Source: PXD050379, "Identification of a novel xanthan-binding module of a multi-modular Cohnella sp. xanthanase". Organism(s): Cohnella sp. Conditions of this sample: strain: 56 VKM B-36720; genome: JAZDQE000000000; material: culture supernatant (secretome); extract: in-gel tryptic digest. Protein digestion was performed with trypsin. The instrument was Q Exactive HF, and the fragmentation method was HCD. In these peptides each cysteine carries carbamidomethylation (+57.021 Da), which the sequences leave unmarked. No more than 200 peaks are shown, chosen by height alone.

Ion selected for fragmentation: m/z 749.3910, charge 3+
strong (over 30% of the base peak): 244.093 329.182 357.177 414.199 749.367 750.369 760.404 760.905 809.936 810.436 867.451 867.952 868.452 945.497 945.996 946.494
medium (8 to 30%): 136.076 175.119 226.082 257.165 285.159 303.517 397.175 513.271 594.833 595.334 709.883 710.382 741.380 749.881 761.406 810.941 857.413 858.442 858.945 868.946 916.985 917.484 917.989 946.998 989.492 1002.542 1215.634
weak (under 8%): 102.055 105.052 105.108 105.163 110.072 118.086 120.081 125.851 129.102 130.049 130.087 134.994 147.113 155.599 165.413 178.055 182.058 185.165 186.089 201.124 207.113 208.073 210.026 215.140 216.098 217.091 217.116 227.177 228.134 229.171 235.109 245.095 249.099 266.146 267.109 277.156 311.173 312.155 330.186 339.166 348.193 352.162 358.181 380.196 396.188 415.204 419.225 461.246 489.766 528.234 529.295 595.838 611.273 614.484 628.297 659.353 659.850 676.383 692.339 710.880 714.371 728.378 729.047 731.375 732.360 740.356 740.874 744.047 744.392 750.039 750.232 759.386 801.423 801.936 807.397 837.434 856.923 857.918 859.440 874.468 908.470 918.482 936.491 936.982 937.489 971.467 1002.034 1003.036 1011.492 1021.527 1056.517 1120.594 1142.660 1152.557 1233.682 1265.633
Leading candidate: [Formyl]-TNLGVDVTTEPLPHANRLDR (prob. 90%)
Mods: formylation on the N-terminus; Formula: C95H156N30O33; Calculated monoisotopic mass: 2245.1451 Da; Error: +2.7 ppm; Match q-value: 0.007; From protein: Peptide ABC transporter substrate-binding protein (KB449_21935, A0ABT6TL90); Residues: 433-452; Observed mass: 2245.151 Da
Fragment assignments: 175.119: y1; 489.766: y8 2+; 594.833: y10 2+; 659.353: y11 2+; 709.883: y12 2+; 760.404: y13 2+; 809.936: y14 2+; 867.451: y15 2+; 916.985: y16 2+; 945.497: y17 2+; 1002.034: y18 2+; 130.049: b1; 244.093: b2; 357.177: b3; 414.199: b4; 513.271: b5; 628.297: b6; 801.423: y14-NH3 2+; 858.442: y15-H2O 2+; 858.945: y15-NH3 2+; 908.470: y16-NH3 2+; 936.491: y17-H2O 2+; 936.982: y17-NH3 2+; 226.082: b2-H2O; 339.166: b3-H2O; 396.188: b4-H2O; 397.175: b4-NH3; 611.273: b6-NH3; 102.055: a1; 216.098: a2; 329.182: a3; 186.089: internal AN; 201.124: internal VT; 228.134: internal NL; 110.072: imm(H); 245.095: b2 isotope; 330.186: a3 isotope; 358.181: b3 isotope; 415.204: b4 isotope; 595.334: y10 2+ isotope; 595.838: y10 2+ 2nd isotope; 659.850: y11 2+ isotope; 710.382: y12 2+ isotope; 710.880: y12 2+ 2nd isotope; 760.905: y13 2+ isotope; 761.406: y13 2+ 2nd isotope; 810.436: y14 2+ isotope; 810.941: y14 2+ 2nd isotope; 859.440: y15-NH3 2+ isotope; 867.952: y15 2+ isotope; 868.452: y15 2+ 2nd isotope; 868.946: y15 2+ 3rd isotope; 917.484: y16 2+ isotope; 917.989: y16 2+ 2nd isotope; 937.489: y17-NH3 2+ isotope; 945.996: y17 2+ isotope; 946.494: y17 2+ 2nd isotope; 946.998: y17 2+ 3rd isotope; 1002.542: y18 2+ isotope; 1003.036: y18 2+ 2nd isotope